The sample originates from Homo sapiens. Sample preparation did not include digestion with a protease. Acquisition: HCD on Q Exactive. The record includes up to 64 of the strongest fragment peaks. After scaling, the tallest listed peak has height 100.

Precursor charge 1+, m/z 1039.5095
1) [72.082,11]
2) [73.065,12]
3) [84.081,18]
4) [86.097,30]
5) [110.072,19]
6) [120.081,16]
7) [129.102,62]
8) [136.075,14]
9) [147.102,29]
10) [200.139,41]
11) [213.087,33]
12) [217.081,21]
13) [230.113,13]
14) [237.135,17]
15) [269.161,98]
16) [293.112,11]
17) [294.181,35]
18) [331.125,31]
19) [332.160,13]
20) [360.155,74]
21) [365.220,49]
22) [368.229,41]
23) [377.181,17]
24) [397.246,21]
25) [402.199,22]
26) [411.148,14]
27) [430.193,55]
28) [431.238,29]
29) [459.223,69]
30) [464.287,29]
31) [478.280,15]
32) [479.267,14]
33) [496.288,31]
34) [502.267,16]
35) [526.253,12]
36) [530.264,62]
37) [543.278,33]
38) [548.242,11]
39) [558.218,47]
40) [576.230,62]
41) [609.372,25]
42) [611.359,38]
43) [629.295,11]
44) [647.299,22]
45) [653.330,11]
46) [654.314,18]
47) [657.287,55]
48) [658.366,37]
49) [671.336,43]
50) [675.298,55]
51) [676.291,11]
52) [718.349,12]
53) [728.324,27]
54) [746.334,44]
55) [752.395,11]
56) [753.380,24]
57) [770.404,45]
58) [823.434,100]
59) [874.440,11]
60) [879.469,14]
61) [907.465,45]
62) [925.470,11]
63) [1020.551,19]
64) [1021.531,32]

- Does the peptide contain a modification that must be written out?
  Modifications to report: none.

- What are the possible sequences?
  SEPDFVAKF
Confidence in the match: very strong

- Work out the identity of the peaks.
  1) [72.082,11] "immonium V"
2) [73.065,12] "none"
3) [84.081,18] "immonium K-NH3"
4) [86.097,30] "none"
5) [110.072,19] "none"
6) [120.081,16] "immonium F"
7) [129.102,62] "none"
8) [136.075,14] "none"
9) [147.102,29] "none"
10) [200.139,41] "none"
11) [213.087,33] "none"
12) [217.081,21] "b2"
13) [230.113,13] "none"
14) [237.135,17] "none"
15) [269.161,98] "none"
16) [293.112,11] "none"
17) [294.181,35] "y2"
18) [331.125,31] "none"
19) [332.160,13] "none"
20) [360.155,74] "int. PDF"
21) [365.220,49] "y3"
22) [368.229,41] "none"
23) [377.181,17] "none"
24) [397.246,21] "none"
25) [402.199,22] "none"
26) [411.148,14] "b4-H2O"
27) [430.193,55] "none"
28) [431.238,29] "none"
29) [459.223,69] "int. PDFV"
30) [464.287,29] "y4"
31) [478.280,15] "none"
32) [479.267,14] "none"
33) [496.288,31] "none"
34) [502.267,16] "none"
35) [526.253,12] "none"
36) [530.264,62] "int. PDFVA"
37) [543.278,33] "none"
38) [548.242,11] "none"
39) [558.218,47] "b5-H2O"
40) [576.230,62] "b5"
41) [609.372,25] "none"
42) [611.359,38] "y5"
43) [629.295,11] "none"
44) [647.299,22] "a6"
45) [653.330,11] "none"
46) [654.314,18] "none"
47) [657.287,55] "b6-H2O"
48) [658.366,37] "none"
49) [671.336,43] "none"
50) [675.298,55] "b6"
51) [676.291,11] "none"
52) [718.349,12] "none"
53) [728.324,27] "b7-H2O"
54) [746.334,44] "b7"
55) [752.395,11] "none"
56) [753.380,24] "none"
57) [770.404,45] "none"
58) [823.434,100] "y7"
59) [874.440,11] "none"
60) [879.469,14] "none"
61) [907.465,45] "none"
62) [925.470,11] "none"
63) [1020.551,19] "none"
64) [1021.531,32] "none"